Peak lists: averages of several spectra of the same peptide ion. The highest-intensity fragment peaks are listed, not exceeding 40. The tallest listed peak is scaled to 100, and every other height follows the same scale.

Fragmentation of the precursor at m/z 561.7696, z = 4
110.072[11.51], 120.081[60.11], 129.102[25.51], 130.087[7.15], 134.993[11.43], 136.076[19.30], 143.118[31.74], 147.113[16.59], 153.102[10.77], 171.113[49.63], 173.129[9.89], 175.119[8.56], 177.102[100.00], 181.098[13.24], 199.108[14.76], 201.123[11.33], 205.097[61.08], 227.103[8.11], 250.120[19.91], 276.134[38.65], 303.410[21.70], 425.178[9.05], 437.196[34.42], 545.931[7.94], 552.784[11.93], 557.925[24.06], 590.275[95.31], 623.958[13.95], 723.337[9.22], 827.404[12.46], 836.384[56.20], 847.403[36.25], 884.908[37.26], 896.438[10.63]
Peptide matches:
  GFAVTPPELTKDDERYPGHD | 90%
Mods: none
Intensity explained: 78%
Bonds covered: 8 of 19
Protein match: 2,3-bisphosphoglycerate-dependent phosphoglycerate mutase (gpmA, P62707)
Residues: 118-137
Taxon: Escherichia coli
Residues whose order the peaks leave open: G1-F2, P7-E8, L9-D13, E14-Y16, P17-D20
Peak assignments:
m/z 425.178: y4
m/z 437.196: y7²⁺
m/z 723.337: y12²⁺
m/z 836.384: y14²⁺
m/z 557.925: y14³⁺
m/z 884.908: y15²⁺
m/z 590.275: y15³⁺
m/z 623.958: y16³⁺
m/z 205.097: b2
m/z 276.134: b3
m/z 177.102: a2
m/z 143.118: int. AV-CO
m/z 171.113: int. AV
m/z 173.129: int. VT-CO
m/z 181.098: int. TP-H2O
m/z 199.108: int. TP
m/z 201.123: int. VT
m/z 227.103: int. PE
m/z 110.072: imm(H)
m/z 120.081: imm(F)
m/z 136.076: imm(Y)

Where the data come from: organism=Escherichia coli. Ions fragmented via HCD.